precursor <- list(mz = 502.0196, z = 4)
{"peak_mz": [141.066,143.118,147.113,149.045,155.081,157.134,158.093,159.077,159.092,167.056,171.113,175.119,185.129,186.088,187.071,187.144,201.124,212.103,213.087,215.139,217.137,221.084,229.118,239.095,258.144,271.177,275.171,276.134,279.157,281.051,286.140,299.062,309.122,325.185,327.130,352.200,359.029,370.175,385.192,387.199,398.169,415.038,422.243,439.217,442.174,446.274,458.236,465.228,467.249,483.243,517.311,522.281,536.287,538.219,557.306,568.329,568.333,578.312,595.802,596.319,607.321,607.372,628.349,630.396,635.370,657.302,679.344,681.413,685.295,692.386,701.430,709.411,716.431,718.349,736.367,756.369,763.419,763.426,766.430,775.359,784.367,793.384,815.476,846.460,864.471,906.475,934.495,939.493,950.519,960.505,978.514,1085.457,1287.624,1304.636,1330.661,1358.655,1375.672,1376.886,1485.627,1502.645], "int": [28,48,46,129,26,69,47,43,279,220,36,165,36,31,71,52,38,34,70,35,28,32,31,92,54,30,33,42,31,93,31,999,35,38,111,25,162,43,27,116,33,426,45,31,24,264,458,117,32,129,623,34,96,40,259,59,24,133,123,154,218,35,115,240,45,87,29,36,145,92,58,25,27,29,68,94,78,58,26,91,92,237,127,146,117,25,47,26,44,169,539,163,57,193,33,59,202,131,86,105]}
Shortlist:
- HRDLLGATNPDNALAGTLR | almost certain
Chemical formula: C84H141N29O28 | Precursor error: -0.4 ppm | Share of listed intensity explained: 34% | Backbone bonds with an ion: 12 of 18 | Taxon: Enterobacter cloacae | Order not shown by the fragments: H1-L4, P10-D11, G16-L18
Marked peaks:
517.31 → y5
978.51 → b9
446.27 → y4
630.40 → y6
1375.67 → b13
1304.64 → b12
960.51 → b9-H2O
175.12 → y1
846.46 → b8-H2O
815.48 → y8
595.80 → b11++
864.47 → b8
327.13 → internal NPD
692.39 → b6
763.42 → b7
736.37 → b14-NH3++
1358.66 → b13-NH3
701.43 → y7
158.09 → y1-NH3
635.37 → b5
950.52 → a9
607.37 → a5
522.28 → b4
398.17 → internal PDNA
271.18 → y2-NH3

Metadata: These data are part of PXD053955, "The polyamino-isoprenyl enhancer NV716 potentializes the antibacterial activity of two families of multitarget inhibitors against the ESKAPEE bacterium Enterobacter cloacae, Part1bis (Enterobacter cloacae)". Species sampled: Enterobacter cloacae. Proteins were cut into peptides with trypsin. Instrument | Q Exactive Plus. Peaks come from MaxQuant's processed lists, in which most multiply charged fragments are given as 1+.